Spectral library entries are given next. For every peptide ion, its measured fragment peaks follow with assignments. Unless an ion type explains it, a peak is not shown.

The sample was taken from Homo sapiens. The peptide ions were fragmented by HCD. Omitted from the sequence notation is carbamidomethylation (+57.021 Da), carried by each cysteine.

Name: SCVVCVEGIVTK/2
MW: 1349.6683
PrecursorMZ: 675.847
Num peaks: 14
201.123 121 int(VT)
220.075 113 a2
248.070 836 b2
248.159 134 y2
260.106 108 int(CV)
347.139 610 b3
347.227 177 y3
371.228 87 int(GIVT)
517.334 226 y5
646.378 260 y6
745.445 233 y7
905.474 888 y8
1004.545 999 y9
1103.614 574 y10
Est. probability: 99%

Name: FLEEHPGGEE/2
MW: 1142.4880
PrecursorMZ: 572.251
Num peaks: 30
102.055 35 imm(E)
110.072 64 imm(H)
120.081 999 imm(F)
130.050 42 y1-18
148.061 134 y1
155.082 16 int(PG)
187.071 13 int(GE)
215.139 13 int(LE-28)
233.165 795 a2
235.119 29 int(HP)
243.135 20 int(LE)
259.092 43 y2-18
261.160 181 b2
341.146 67 int(PGGE)
378.141 39 int(EEH-18)
390.203 14 b3
396.152 109 int(EEH)
470.190 35 y5-18
488.199 434 y5
498.722 18 b9^2
509.236 37 int(LEEH)
607.247 44 y6-18
625.258 68 y6
628.309 33 a5
656.305 41 b5
736.290 100 y7-18
754.301 85 y7
865.333 176 y8-18
883.343 514 y8
978.427 18 b9-18
Est. probability: 99%

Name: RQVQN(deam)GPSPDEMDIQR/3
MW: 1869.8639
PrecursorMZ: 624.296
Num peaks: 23
157.097 201 int(PS-28)
167.081 104 int(PS-18)
175.119 350 y1
185.092 248 int(PS)
213.087 201 int(PD)
285.166 107 b2
303.177 123 y2
342.129 269 int(PDE)
356.240 133 a3
384.234 199 b3
416.261 348 y3
502.228 352 y8^2
512.293 361 b4
531.288 359 y4
627.320 581 b5
656.346 272 a6
662.328 356 y5
667.313 105 b6-17
684.341 999 b6
791.371 532 y6
840.432 131 a8
868.426 327 b8
906.397 521 y7
Est. probability: 98%

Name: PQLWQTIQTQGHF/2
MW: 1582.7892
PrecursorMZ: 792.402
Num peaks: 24
101.071 40 imm(Q)
110.071 147 imm(H)
159.092 68 imm(W)
195.088 60 int(GH)
198.124 194 a2
214.156 56 int(QL-28)
226.119 999 b2
242.150 74 int(QL)
300.172 30 int(LW)
303.146 142 y2
339.202 497 b3
360.164 120 y3
428.231 45 int(QLW)
488.232 91 y4
525.286 74 b4
589.272 135 y5
653.353 86 b5
700.313 43 y6-17
717.335 133 y6
931.465 176 y8
1042.488 122 y9-17
1059.512 145 y9
1245.601 234 y10
1358.677 166 y11
Est. probability: 99%

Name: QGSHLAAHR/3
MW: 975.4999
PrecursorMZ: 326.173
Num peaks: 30
110.071 449 imm(H)
156.592 176 y2^2
158.092 59 a2
175.118 567 y1
192.111 118 y3^2
196.587 84 b4-18^2
197.103 66 int(SH-28)
209.103 64 int(AH)
225.097 86 int(SH)
227.629 95 y4^2
235.469 98 y6^3
253.128 95 b5-18^2
282.119 80 int(GSH)
284.171 98 y5^2
295.150 67 y2-17
312.177 468 y2
320.169 150 parent-18^3
320.498 652 parent-17^3
352.700 168 y6^2
383.213 666 y3
392.166 375 b4-18
393.149 527 b4-17
396.214 56 y7^2
424.726 139 y8^2
437.223 58 y4-17
454.250 999 y4
506.234 365 b5-17
567.335 390 y5
577.270 236 b6-17
648.308 70 b7-17
Est. probability: 99%